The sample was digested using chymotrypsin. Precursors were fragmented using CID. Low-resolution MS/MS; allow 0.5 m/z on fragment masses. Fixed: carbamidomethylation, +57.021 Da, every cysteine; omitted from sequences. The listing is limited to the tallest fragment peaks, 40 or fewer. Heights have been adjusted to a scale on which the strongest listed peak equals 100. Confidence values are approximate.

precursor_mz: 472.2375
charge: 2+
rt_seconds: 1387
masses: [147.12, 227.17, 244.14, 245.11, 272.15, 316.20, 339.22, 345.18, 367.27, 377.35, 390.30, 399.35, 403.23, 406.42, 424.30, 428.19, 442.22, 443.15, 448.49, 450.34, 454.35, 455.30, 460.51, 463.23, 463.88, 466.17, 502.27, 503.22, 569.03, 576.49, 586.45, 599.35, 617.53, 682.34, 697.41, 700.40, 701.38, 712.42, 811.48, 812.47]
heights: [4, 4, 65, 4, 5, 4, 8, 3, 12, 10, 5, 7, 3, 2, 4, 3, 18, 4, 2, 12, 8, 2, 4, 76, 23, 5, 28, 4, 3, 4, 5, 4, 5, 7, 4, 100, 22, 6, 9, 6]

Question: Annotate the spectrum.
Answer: {"147.12": "y1+ +Q", "244.14": "y2+ +P", "345.18": "y3+ +T", "442.22": "y4+ +P", "697.41": "y6+ +RV", "403.23": "b3+ +MDR", "502.27": "b4+ +V", "599.35": "b5+ +P", "700.40": "b6+ +T", "227.17": "y2-NH3+", "424.30": "y4-H2O+", "682.34": "b6-H2O+", "463.23": "prec-H2O++", "443.15": "y4+ M+1", "503.22": "b4+ M+1", "701.38": "b6+ M+1"}

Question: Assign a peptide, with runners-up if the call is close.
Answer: MDRVPTPQ, 99%

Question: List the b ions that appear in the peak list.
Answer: b3, b4, b5 and b6.